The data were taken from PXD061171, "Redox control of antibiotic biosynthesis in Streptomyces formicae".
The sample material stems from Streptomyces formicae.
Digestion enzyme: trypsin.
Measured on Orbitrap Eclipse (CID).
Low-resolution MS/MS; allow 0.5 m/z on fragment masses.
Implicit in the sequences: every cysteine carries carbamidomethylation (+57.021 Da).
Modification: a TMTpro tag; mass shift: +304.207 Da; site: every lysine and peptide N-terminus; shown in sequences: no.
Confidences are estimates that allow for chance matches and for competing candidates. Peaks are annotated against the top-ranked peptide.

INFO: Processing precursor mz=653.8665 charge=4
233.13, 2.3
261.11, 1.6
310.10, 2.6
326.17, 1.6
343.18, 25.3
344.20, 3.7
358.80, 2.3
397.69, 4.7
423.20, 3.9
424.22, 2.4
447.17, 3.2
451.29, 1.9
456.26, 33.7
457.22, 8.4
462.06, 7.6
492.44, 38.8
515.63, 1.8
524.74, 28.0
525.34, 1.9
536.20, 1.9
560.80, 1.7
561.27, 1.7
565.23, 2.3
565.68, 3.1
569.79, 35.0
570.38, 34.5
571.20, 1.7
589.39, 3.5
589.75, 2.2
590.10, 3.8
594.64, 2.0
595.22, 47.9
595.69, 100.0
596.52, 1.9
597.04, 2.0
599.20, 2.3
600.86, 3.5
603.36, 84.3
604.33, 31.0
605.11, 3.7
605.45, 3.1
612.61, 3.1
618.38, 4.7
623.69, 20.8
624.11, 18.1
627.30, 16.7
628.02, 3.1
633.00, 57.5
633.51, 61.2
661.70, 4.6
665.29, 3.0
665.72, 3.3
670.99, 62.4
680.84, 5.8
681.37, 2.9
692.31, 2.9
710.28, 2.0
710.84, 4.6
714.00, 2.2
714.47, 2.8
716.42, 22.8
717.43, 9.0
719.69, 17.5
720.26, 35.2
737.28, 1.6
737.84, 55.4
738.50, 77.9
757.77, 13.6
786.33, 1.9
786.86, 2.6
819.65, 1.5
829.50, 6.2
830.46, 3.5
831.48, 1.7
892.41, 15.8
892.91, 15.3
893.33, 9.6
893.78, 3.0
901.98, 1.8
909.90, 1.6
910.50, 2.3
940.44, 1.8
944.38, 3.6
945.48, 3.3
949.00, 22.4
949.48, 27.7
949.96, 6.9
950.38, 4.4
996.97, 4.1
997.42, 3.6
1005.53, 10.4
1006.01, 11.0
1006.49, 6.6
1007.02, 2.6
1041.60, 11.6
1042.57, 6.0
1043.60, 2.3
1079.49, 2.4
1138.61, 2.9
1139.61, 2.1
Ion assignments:
mz,ion
343.18,y3
456.26,y4
603.36,y5
716.42,y6
829.50,y7
1041.60,y9
1138.61,y10
569.79,y10(2+)
680.84,b10(2+)
737.84,b11(2+)
492.44,b11(3+)
524.74,b12(3+)
892.41,b14(2+)
595.69,b14(3+)
949.48,b15(2+)
633.00,b15(3+)
1006.01,b16(2+)
670.99,b16(3+)
719.69,b17(3+)
757.77,b18(3+)
627.30,y11(2+) or b15-H2O(3+)
457.22,y4 iso1
604.33,y5 iso1
717.43,y6 iso1
830.46,y7 iso1
1042.57,y9 iso1
1139.61,y10 iso1
Proposed sequence: VGPVHVVHACNPPDLLFLPAR
Confidence in the match: 0.99
Modified residues: only the fixed ones | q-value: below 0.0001 | Order taken from the database: V1-C10, P13-D14, P19-R21